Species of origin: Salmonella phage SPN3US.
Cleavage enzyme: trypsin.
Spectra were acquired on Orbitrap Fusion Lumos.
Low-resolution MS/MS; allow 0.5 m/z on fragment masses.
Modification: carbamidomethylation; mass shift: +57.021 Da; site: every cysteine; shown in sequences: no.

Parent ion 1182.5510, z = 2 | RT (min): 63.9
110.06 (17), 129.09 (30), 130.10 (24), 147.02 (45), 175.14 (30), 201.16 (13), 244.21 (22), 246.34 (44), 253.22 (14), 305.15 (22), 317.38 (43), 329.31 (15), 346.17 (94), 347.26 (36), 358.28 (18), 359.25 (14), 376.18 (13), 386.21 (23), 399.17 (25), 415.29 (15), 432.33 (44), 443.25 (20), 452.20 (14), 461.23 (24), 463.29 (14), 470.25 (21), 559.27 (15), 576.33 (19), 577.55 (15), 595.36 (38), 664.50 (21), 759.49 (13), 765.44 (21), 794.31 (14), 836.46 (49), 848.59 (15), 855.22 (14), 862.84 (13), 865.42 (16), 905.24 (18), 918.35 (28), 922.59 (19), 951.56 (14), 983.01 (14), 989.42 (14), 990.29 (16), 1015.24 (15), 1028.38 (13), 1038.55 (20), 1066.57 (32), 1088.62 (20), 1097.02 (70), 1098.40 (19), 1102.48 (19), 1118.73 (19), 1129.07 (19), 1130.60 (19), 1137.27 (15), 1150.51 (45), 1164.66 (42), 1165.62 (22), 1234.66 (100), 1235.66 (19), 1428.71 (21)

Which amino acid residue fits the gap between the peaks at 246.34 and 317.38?
gap=71.04; residue=alanine (A); residue mass=71.04

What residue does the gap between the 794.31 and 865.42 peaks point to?
The spacing of 71.11 matches alanine (A), whose residue mass is 71.04.

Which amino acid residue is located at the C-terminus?
That is lysine (K).

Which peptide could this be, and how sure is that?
{"LSANW[+3.9949]M[+15.9949]AAAGHPGEDAGLYDAVK": 0.90}

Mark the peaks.
110.06 → imm(H)
129.09 → y1-H2O
147.02 → y1
201.16 → b2
244.21 → a3
246.34 → y2
317.38 → y3
358.28 → a4
386.21 → b4
415.29 → y4-NH3
432.33 → y4
559.27 → b5-NH3
576.33 → b5
595.36 → y5
765.44 → y7
794.31 → b7
836.46 → y8
865.42 → b8
951.56 → y9
990.29 → y19^2
1130.60 → b11
1234.66 → y12
1235.66 → y12 M+1
1428.71 → y14

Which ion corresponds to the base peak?
The peak at m/z 1234.66 comes from y12, that is, the last 12 residues (PGEDAGLYDAVK), charge 1+.

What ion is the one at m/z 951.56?
The ion at m/z 951.56 is y9, corresponding to the last 9 residues (DAGLYDAVK), charge 1+.

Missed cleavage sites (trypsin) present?
Zero.